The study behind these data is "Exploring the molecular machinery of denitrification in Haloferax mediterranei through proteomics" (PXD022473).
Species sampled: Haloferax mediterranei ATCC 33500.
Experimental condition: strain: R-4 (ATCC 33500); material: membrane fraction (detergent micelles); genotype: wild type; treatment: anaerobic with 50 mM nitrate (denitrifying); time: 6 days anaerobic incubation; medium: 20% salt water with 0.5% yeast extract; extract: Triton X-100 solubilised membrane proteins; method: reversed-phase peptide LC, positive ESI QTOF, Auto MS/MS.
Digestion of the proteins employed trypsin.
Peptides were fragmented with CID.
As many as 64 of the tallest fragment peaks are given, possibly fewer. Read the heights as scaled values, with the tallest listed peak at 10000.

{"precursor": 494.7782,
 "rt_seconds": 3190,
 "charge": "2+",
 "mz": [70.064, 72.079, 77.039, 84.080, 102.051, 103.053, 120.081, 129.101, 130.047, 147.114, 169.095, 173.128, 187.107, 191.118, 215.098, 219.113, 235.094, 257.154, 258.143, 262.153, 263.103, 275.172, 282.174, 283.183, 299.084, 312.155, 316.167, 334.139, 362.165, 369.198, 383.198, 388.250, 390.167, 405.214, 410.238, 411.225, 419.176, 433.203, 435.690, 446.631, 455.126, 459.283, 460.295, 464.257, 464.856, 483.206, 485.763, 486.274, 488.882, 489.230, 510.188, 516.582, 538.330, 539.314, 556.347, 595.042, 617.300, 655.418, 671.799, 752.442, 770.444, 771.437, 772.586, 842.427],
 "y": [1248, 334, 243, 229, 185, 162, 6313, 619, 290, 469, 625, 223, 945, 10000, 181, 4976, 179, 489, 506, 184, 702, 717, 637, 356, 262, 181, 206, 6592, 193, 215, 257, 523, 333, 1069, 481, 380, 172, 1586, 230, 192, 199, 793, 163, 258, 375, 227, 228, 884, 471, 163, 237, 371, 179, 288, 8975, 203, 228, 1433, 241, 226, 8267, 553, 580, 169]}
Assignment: AFDVPAIQK
Confidence in the match: 99%
Mods: none
Elemental formula: C46H73N11O13
Theoretical neutral mass: 987.5389 Da
Error: +2.9 ppm
Matched intensity: 81%
Bond coverage: 6 of 8
Protein: Nitrous-oxide reductase (nosZ, I3R9L6)
Taxon: Haloferax mediterranei
Explained peaks: 70.06 -> imm P, 72.08 -> imm V, 84.08 -> imm K-NH3, 120.08 -> imm F, 129.10 -> y1-H2O, 147.11 -> y1, 191.12 -> a2, 219.11 -> b2, 258.14 -> y2-NH3, 263.10 -> int FD, 275.17 -> y2, 312.16 -> int DVP, 334.14 -> b3, 388.25 -> y3, 405.21 -> a4, 410.24 -> int PAIQ, 433.20 -> b4, 485.76 -> parent-H2O²⁺, 539.31 -> y5-NH3, 556.35 -> y5, 655.42 -> y6, 752.44 -> y7-H2O, 770.44 -> y7, 842.43 -> b8